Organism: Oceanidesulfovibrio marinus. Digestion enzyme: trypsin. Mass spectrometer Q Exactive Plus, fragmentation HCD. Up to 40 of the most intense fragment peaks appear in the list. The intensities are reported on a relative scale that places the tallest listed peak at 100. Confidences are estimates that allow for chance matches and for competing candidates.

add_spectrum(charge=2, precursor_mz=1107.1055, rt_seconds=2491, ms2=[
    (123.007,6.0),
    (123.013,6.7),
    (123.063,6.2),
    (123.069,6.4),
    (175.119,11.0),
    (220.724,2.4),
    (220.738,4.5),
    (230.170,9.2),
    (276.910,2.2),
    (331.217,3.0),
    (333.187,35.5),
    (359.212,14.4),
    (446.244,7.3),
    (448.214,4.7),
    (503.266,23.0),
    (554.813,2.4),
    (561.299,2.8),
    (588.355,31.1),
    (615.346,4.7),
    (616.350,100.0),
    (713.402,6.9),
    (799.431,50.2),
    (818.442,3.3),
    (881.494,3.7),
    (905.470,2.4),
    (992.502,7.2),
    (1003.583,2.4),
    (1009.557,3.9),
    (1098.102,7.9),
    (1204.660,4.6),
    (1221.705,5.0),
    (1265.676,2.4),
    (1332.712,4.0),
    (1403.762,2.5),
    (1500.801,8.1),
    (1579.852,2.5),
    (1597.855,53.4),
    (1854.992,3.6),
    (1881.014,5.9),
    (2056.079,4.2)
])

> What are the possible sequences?
(+229.16)-ESGLPPAQVISSGTVLDSAR
Confidence: almost certain, 99%

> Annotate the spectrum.
616.350 = b4, 1597.855 = y16, 799.431 = y16^2+, 333.187 = y3, 588.355 = a4, 503.266 = b3, 359.212 = b1, 175.119 = y1, 230.170 = cleaved tag, 1500.801 = y15, 1098.102 = precursor-H2O^2+, 446.244 = b2, 992.502 = y10, 713.402 = b5, 1881.014 = b17, 1221.705 = b10, 448.214 = y4, 1204.660 = y12, 1332.712 = y13, 1009.557 = b8, 881.494 = b7, 1854.992 = y19, 818.442 = y8, 331.217 = a1, 561.299 = y5, 1403.762 = y14, 1579.852 = y16-H2O, 905.470 = y9

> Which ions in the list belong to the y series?
y1, y3, y4, y5, y8, y9, y10, y12, y13, y14, y15, y16 and y19.

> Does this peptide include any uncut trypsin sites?
Missed cleavages: none.

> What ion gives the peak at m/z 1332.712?
That peak, m/z 1332.712, is y13: the last 13 residues (QVISSGTVLDSAR), charge 1+.